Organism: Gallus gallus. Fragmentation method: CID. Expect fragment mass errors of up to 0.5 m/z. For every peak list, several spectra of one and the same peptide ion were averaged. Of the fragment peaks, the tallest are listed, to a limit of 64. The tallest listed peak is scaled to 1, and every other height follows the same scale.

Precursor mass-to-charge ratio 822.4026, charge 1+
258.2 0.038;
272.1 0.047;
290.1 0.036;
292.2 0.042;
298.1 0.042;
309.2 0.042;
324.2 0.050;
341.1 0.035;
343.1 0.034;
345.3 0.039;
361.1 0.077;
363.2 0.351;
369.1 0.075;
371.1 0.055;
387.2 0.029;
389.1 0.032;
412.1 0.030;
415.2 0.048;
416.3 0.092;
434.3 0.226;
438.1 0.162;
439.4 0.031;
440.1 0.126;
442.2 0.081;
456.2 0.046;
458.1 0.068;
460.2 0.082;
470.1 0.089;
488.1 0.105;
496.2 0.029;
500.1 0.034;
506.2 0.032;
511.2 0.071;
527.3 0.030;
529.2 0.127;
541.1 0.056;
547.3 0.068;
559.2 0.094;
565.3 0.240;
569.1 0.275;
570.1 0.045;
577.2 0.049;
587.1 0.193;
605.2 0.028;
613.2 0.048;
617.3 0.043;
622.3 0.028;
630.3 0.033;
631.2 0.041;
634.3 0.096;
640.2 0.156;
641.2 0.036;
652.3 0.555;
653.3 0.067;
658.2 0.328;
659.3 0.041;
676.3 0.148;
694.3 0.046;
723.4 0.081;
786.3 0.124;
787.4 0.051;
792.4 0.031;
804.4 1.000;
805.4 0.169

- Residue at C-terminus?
  Lysine, symbol K.

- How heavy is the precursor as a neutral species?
  821.395 Da, the result of (m/z minus 1.00728) times 1.

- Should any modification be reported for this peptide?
  No, there is none to report.

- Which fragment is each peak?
  363.2 y3 +SEK | 434.3 y4 +A | 565.3 y5 +M | 652.3 y6 +S | 723.4 y7 +A | 460.2 b5 | 676.3 b7 +SE | 416.3 y4-18 | 634.3 y6-18 | 442.2 b5-18 | 529.2 b6-18 | 658.2 b7-18 | 804.4 p-18 | 653.3 y6 iso1 | 659.3 b7-18 iso1

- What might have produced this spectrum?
  - VASMASEK	0.99

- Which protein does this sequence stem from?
  Ovalbumin (SERPINB14, P01012), residues 220 to 227.

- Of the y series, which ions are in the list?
  y3, y4, y5, y6 and y7.

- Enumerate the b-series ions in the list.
  b5 and b7.

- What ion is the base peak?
  The ion at m/z 804.4 is p-18, corresponding to the whole peptide after loss of water.